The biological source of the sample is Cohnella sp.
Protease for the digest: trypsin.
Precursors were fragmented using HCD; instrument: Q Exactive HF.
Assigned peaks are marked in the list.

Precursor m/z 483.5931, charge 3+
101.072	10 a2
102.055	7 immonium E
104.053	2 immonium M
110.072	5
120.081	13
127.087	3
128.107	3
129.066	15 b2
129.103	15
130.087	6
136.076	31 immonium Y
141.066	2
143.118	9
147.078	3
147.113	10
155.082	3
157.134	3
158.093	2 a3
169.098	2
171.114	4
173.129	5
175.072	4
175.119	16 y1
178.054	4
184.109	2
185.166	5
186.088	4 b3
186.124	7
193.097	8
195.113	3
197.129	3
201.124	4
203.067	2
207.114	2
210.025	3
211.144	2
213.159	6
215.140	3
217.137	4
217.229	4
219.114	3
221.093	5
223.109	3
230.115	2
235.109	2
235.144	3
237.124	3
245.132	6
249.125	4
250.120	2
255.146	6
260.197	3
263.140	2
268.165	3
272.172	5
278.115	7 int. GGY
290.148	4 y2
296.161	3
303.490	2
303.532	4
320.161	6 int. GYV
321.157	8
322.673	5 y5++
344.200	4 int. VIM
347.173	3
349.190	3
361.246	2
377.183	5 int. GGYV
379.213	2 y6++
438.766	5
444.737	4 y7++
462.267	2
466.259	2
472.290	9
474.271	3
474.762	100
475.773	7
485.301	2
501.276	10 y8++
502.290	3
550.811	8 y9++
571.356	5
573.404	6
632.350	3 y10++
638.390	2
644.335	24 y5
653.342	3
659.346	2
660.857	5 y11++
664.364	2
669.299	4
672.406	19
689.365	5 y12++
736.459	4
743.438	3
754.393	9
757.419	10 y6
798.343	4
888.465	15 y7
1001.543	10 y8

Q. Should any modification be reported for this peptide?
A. Modifications to report: none.

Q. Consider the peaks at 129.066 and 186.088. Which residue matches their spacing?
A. The peaks are 57.022 apart, matching glycine (G) with residue mass 57.021.

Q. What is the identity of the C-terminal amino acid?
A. Residue: arginine (R).

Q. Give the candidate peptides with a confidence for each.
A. AGGYVIMLPKEDR (prob. 0.99)

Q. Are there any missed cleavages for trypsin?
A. Missed after K10; count 1.